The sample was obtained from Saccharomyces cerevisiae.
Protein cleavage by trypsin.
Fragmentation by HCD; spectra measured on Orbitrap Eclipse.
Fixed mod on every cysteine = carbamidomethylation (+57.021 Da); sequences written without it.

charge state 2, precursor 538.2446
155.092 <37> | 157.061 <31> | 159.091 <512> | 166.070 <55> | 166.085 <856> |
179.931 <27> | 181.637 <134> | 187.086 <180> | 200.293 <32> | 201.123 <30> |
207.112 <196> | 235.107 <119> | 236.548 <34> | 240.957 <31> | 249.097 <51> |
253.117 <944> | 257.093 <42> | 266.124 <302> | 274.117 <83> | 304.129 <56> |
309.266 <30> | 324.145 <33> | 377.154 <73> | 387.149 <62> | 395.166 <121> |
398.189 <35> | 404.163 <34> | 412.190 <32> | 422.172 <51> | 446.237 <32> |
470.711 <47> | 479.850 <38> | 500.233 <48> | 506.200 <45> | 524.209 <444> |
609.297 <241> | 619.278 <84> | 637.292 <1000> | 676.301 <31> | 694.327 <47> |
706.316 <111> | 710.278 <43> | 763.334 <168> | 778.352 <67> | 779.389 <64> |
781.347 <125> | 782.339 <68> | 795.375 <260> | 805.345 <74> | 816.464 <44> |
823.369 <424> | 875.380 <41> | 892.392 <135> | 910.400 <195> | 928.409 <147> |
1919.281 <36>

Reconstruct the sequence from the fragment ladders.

The neutral mass of the precursor (m/z 538.2446, 2+) is 1074.475 Da.

The b series goes from the N-terminus, and its starting value is a proton (1.007):
b2 266.124: +265.117 = a gap (could be H + Q, in either order)
b3 395.166: +129.042 = E
b4 524.209: +129.043 = E
b5 637.292: +113.083 = L/I
b6 823.369: +186.077 = W
b7 910.400: +87.031 = S
Final b -> MH+ less water: 147.07 = F

The steps fix {265.117}EELWSF, where a mass stands for residues that they leave open. L = Leu or Ile.

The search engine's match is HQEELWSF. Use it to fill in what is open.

The gap of 265.117 is HQ, calculated 265.117.
The peptide's calculated mass is 1074.477 Da.

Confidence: 0.99
Fragment annotation:
159.091: imm W
166.085: y1
235.107: y2-H2O
249.097: b2-NH3
253.117: y2
266.124: b2
274.117: internal-WS
377.154: b3-H2O
387.149: internal-QEE
395.166: b3
412.190: b6 2+
500.233: internal-QEEL
506.200: b4-H2O
524.209: b4
609.297: a5
619.278: b5-H2O
637.292: b5
795.375: a6
823.369: b6
892.392: b7-H2O
910.400: b7